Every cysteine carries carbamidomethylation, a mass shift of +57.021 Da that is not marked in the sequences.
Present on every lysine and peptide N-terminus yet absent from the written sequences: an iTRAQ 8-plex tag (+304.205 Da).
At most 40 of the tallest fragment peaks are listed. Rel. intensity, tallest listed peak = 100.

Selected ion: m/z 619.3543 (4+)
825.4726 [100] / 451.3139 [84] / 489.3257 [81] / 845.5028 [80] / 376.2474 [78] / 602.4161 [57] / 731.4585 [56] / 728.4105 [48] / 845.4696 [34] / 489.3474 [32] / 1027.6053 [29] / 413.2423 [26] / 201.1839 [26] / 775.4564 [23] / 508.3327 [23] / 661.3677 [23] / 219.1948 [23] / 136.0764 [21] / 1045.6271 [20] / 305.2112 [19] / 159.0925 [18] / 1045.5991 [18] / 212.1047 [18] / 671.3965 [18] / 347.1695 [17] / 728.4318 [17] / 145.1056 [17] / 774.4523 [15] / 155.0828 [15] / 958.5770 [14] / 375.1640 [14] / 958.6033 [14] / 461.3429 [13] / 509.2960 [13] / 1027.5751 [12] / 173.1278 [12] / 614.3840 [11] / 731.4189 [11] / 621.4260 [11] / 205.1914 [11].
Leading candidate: ALLENISIGTFSVPGGYK
P(correct): 99%
Chemical formula: C100[13C]14H184N26[15N]2O32; Calculated mass: 2473.4042 Da; Precursor mass error: -6.5 ppm; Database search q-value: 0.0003; Precursor neutral mass: 2473.388 Da; Stretches of unproven order: I8-V13
Assigned peaks: 451.3139: y1 +K; 614.3840: y2 +Y; 671.3965: y3 +G; 728.4318: y4 +G; 825.4726: y5 +P; 413.2423: y5(2+); 376.2474: b1 +A; 489.3257: b2 +L; 602.4161: b3 +L; 731.4585: b4 +E; 845.5028: b5 +N; 958.5770: b6 +I; 1045.6271: b7 +S; 1027.6053: b7-H2O; 461.3429: a2; 155.0828: internal-PG; 375.1640: internal-PGGY; 136.0764: imm Y; 305.2112: whole tag

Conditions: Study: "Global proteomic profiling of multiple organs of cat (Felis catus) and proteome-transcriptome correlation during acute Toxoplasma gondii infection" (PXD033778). Origin (species): Felis catus. Conditions of this sample: time: 7 days post-infection. The peptides result from digestion with trypsin. Which instrument? TripleTOF 5600.